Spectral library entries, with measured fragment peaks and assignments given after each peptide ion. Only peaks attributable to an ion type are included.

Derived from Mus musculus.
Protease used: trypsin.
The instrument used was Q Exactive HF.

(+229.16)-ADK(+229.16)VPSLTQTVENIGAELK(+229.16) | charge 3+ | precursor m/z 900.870
101.072=7 = immonium Q
173.129=8 = SL-CO internal
201.124=6 = SL internal
230.114=8 = TQ internal
230.171=100 = tag ion
244.093=7 = EN internal
245.182=9 = y2++
301.209=6 = b1
376.276=59 = y1
387.249=15 = b3++
416.234=32 = b2
436.784=23 = b4++
457.335=6 = K(+229.16)V internal
489.361=38 = y2
519.822=6 = b6-H2O++
528.827=30 = b6++
585.370=27 = b7++
600.392=6 = y3-H2O
618.407=18 = y3
626.888=18 = b8-H2O++
635.894=29 = b8++
689.441=19 = y4
690.917=15 = b9-H2O++
699.923=43 = b9++
741.442=49 = b10-H2O++
746.462=77 = y5
750.448=38 = b10++
773.496=26 = b3
790.976=11 = b11-H2O++
799.984=6 = b11++
844.566=15 = a4
859.548=17 = y6
864.504=14 = b12++
872.563=33 = b4
921.526=8 = b13++
973.592=19 = y7
1056.643=5 = b6
1102.632=18 = y8
1201.695=6 = y9
Assignment confidence: almost certain, 99%

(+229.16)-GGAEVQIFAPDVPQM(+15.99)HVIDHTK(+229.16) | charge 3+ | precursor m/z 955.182
101.072=6 = immonium Q
110.072=20 = immonium H
120.081=20 = immonium F
213.087=22 = PD internal
226.119=16 = PQ internal
228.135=6 = VQ internal
230.171=52 = tag ion
284.124=5 = APD internal
287.192=10 = b1
312.156=7 = PDV internal
373.155=8 = PQM(+15.99) internal
376.276=30 = y1
415.251=9 = b3
477.324=27 = y2
516.298=9 = a4
539.816=5 = y7++
544.294=57 = b4
596.373=8 = y3-H2O
614.384=52 = y3
643.362=37 = b5
729.412=24 = y4
743.430=13 = a6
771.422=100 = b6
842.495=30 = y5
856.512=7 = a7
884.506=46 = b7
941.565=13 = y6
1003.578=6 = a8
1031.575=30 = b8
1078.624=8 = y7
1102.612=27 = b9
1161.662=5 = y8-CH4SO
1314.693=11 = b11
1386.775=7 = y10-CH4SO
1413.763=5 = b12
Assignment confidence: almost certain, 99%

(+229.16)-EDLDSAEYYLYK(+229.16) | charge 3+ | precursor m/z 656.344
102.056=12 = immonium E
136.076=100 = immonium Y
201.087=3 = AE internal
230.171=63 = tag ion
331.219=2 = a1
359.213=5 = b1
376.276=45 = y1
474.241=16 = b2
539.340=48 = y2
587.324=7 = b3
652.425=19 = y3
702.353=28 = b4
761.392=3 = a5
771.374=12 = b5-H2O
789.384=17 = b5
815.488=6 = y4
832.427=6 = a6
842.410=6 = b6-H2O
860.422=17 = b6
961.469=8 = a7
989.465=35 = b7
1124.531=3 = a8
1152.528=5 = b8
Assignment confidence: almost certain, 99%

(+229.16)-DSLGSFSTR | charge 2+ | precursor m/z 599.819
112.088=12 = immonium R-NH3
120.081=36 = immonium F
158.092=22 = y1-NH3
175.119=67 = y1
230.170=100 = tag ion
259.141=5 = y2-NH3
276.168=3 = y2
345.198=14 = b1
432.231=10 = b2
545.314=8 = b3
590.816=3 = prec-H2O++
602.336=17 = b4
661.370=4 = a5
671.359=9 = b5-H2O
689.368=22 = b5
836.434=3 = b6
854.439=26 = y8
923.469=4 = b7
Assignment confidence: almost certain, 99%